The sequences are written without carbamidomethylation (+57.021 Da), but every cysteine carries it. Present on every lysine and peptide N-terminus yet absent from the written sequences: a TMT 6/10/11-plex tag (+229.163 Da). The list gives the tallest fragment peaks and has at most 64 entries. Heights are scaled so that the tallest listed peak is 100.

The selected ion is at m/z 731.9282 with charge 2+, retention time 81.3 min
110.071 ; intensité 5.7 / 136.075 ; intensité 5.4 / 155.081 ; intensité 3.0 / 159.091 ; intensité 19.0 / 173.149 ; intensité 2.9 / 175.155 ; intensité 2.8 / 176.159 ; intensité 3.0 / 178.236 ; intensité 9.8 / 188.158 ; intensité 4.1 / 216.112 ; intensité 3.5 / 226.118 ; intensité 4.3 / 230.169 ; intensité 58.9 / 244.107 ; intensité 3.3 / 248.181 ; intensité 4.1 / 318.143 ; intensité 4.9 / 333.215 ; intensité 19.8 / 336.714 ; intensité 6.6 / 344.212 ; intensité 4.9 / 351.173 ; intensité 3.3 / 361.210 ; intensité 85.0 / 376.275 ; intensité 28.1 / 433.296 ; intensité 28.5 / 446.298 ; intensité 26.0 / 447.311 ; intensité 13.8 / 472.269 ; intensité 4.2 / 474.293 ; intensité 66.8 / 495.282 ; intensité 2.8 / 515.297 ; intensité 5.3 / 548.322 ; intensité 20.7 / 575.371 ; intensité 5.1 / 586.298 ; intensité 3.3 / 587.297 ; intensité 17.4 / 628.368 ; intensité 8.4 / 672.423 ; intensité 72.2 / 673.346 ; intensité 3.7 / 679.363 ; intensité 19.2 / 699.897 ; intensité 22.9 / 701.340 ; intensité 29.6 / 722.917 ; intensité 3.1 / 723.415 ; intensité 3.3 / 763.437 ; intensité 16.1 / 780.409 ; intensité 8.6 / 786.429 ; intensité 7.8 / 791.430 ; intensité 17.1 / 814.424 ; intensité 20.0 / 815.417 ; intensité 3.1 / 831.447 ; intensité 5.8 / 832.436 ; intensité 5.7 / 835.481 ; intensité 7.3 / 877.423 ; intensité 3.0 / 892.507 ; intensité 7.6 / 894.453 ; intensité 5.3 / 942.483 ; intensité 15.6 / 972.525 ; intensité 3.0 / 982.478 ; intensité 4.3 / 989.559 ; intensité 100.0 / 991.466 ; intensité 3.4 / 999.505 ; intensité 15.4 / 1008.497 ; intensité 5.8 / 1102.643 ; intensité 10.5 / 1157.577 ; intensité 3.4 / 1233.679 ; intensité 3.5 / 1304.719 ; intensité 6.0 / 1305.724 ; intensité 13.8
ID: MIPGYPQAK [99%]
Elemental formula: C62[13C]8H113N13[15N]2O16S | Explained intensity: 62% | Bond coverage: 8 of 8 | Protein match: Anoctamin (ANO10, A0ABI7WDH8) | Location: 142-150 | Order not fixed by the main ion series: none
Ion assignments:
136.075,immonium Y
155.081,PG internal
226.118,PQ internal
230.169,tag ion
318.143,PGY internal
333.215,a(1)
336.714,y(4)++
361.210,b(1)
376.275,y(1)
446.298,a(2)
447.311,y(2)
474.293,b(2)
495.282,y(7)++
575.371,y(3)
628.368,b(4)
672.423,y(4)
722.917,precursor-H2O++
723.415,precursor-NH3++
763.437,a(5)
791.430,b(5)
835.481,y(5)
892.507,y(6)
972.525,y(7)-NH3
989.559,y(7)
1102.643,y(8)

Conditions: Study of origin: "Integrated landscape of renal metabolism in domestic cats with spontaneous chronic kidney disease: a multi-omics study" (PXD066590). In terms of species, the sample is from Felis catus. Sample details: material: kidney cortex. The proteins were cleaved with trypsin. Instrument of acquisition: Orbitrap Fusion Lumos.